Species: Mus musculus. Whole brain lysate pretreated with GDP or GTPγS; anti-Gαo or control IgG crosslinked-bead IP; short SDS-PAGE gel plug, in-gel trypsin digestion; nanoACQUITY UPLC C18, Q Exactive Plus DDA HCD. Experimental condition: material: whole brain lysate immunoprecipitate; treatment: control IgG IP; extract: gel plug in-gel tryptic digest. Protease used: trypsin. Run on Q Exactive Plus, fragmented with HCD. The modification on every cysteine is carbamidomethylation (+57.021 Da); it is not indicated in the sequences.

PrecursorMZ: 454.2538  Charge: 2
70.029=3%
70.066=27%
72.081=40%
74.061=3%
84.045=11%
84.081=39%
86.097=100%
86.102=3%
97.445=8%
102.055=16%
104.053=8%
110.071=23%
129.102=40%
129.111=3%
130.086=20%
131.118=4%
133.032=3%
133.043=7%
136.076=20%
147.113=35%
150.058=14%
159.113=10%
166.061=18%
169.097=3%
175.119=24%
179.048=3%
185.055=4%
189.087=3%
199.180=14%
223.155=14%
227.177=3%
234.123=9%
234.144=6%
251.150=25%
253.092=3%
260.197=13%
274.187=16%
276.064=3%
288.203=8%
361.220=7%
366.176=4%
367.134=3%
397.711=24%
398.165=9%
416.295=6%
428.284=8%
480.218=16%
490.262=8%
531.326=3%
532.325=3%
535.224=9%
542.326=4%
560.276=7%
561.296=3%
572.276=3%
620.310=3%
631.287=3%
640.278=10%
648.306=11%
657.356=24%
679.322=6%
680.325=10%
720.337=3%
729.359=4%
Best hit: LHDNPALK (confident, 99%)
PTMs: none; Chemical formula: C40H66N12O12; Calculated monoisotopic mass: 906.4923 Da; Protein match: Cryptochrome-1 (Cry1, P97784); Precursor neutral mass: 906.493 Da
Fragment ions:
mz,ion
70.07,imm(P)
84.08,imm(K-NH3)
86.10,imm(L/I)
110.07,imm(H)
129.10,y1-H2O
130.09,y1-NH3
147.11,y1
169.10,int. PA
223.16,a2
251.15,b2
253.09,int. HD
260.20,y2
366.18,b3
367.13,int. HDN
397.71,y7 2+
398.17,int. DNPA
428.28,y4
480.22,b4
542.33,y5
620.31,a6
631.29,b6-NH3
648.31,b6
657.36,y6